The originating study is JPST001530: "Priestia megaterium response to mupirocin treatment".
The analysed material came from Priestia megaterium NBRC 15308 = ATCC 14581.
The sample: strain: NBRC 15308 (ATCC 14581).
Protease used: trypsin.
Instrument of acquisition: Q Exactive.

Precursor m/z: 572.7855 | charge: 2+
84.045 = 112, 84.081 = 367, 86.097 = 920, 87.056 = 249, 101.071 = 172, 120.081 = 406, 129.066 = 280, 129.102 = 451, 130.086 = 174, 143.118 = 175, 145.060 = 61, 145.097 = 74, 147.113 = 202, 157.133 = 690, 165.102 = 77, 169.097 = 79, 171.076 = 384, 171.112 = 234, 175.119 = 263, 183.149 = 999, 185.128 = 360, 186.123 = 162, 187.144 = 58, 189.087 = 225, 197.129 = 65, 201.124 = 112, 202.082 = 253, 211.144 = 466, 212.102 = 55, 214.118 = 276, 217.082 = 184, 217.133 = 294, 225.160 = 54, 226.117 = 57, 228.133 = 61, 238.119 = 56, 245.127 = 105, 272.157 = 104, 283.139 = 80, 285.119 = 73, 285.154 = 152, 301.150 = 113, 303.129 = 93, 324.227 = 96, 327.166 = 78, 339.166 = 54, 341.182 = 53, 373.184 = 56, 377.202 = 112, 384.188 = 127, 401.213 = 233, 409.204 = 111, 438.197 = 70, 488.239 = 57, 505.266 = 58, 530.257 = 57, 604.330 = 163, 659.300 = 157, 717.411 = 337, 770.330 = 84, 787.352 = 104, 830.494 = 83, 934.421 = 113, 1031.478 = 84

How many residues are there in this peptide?
Residue count: 9.

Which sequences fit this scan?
{"LPFQEEPER": 0.99}

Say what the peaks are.
| m/z | ion |
|---|---|
| 175.119 | y1 |
| 401.213 | y3 |
| 530.257 | y4 |
| 659.300 | y5 |
| 787.352 | y6 |
| 934.421 | y7 |
| 1031.478 | y8 |
| 211.144 | b2 |
| 384.188 | y3-NH3 |
| 770.330 | y6-NH3 |
| 183.149 | a2 |
| 373.184 | internal-PFQ |
| 84.045 | E-H2O immonium |
| 86.097 | L/I immonium |
| 101.071 | Q immonium |
| 120.081 | F immonium |
Looks chimeric with: TDPLLVQTEK/2 at m/z 572.32, with y1 147.113, b2 217.082, y3 377.202, y5 604.330, y6 717.411, y7 830.494